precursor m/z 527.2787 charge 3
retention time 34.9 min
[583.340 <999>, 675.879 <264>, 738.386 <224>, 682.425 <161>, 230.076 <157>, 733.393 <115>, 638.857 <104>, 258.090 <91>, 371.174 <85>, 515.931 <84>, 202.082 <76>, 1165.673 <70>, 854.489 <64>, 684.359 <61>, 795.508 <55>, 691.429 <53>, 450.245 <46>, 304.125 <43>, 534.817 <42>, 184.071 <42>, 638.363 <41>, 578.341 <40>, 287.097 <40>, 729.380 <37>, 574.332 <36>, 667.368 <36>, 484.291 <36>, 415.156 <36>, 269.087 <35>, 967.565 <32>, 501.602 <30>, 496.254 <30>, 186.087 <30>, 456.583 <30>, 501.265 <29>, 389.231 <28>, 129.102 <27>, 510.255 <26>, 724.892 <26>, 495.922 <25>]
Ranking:
#1 NDGQPTLYLKFQR (prob. 0.99)
Theoretical neutral mass: 1578.8154 Da | Matched intensity: 67% | Bond coverage: 10 of 12 | Order taken from the database: F11-R13
Annotated peaks:
[583.340 <999> (y9++), 675.879 <264> (y11++), 738.386 <224> (unknown), 682.425 <161> (unknown), 230.076 <157> (b2), 733.393 <115> (y12++), 638.857 <104> (y10-NH3++), 258.090 <91> (unknown), 371.174 <85> (unknown), 515.931 <84> (unknown), 202.082 <76> (a2), 1165.673 <70> (y9), 854.489 <64> (y6), 684.359 <61> (unknown), 795.508 <55> (unknown), 691.429 <53> (y5), 450.245 <46> (y3), 304.125 <43> (unknown), 534.817 <42> (y8++), 184.071 <42> (unknown), 638.363 <41> (y10-H2O++), 578.341 <40> (y4), 287.097 <40> (b3), 729.380 <37> (unknown), 574.332 <36> (y9-H2O++), 667.368 <36> (y11-NH3++), 484.291 <36> (y7++), 415.156 <36> (b4), 269.087 <35> (b3-H2O), 967.565 <32> (y7), 501.602 <30> (unknown), 496.254 <30> (unknown), 186.087 <30> (internal-GQ), 456.583 <30> (unknown), 501.265 <29> (unknown), 389.231 <28> (unknown), 129.102 <27> (unknown), 510.255 <26> (unknown), 724.892 <26> (unknown), 495.922 <25> (unknown)]

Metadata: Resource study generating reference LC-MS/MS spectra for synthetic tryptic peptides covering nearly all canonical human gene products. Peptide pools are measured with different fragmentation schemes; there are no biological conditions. Fragmentation mode: HCD. These are synthetic peptides, not a digest.